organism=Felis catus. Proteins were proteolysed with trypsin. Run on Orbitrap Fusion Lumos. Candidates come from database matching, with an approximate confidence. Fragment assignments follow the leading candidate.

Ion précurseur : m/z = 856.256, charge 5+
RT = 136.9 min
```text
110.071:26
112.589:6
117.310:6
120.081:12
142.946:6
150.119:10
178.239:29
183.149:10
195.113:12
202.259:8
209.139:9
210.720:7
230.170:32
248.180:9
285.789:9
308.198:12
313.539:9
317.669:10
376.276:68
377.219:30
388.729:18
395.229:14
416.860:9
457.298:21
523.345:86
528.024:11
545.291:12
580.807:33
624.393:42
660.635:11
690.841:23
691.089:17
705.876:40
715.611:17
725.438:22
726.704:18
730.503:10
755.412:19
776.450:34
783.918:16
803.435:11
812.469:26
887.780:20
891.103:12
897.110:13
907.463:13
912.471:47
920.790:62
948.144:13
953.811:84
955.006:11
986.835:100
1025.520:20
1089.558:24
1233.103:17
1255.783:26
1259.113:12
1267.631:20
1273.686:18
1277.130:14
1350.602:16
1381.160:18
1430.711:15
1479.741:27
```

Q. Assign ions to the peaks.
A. 376.276 is y1 +K[+229.1629], 523.345 is y2 +F, 624.393 is y3 +T, 725.438 is y4 +T, 812.469 is y5 +S, 1089.558 is b7, 545.291 is b7++, 580.807 is b8++ +A, 1273.686 is b9 +I, 705.876 is b10++ +H, 755.412 is b11++ +V, 783.918 is b12++ +G, 912.471 is b14++ +QE, 1025.520 is b16++ +PE, 726.704 is b17+++ +Q, 1233.103 is b19++ +WT, 897.110 is b21+++ +SH, 920.790 is b22+++ +A, 953.811 is b23+++ +V, 1479.741 is b24++ +V, 986.835 is b24+++, 1267.631 is b20-H2O++, 195.113 is internal PP, 308.198 is internal PPI, 395.229 is internal PPIS, 110.071 is immonium H, 120.081 is immonium F, 230.170 is tag ion

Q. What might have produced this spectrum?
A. [+229.1629]-FQHFATQAIHVGQEPEQWTSHAVVPPISLSTTFK[+229.1629] - 99%

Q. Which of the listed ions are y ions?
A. y1, y2, y3, y4 and y5.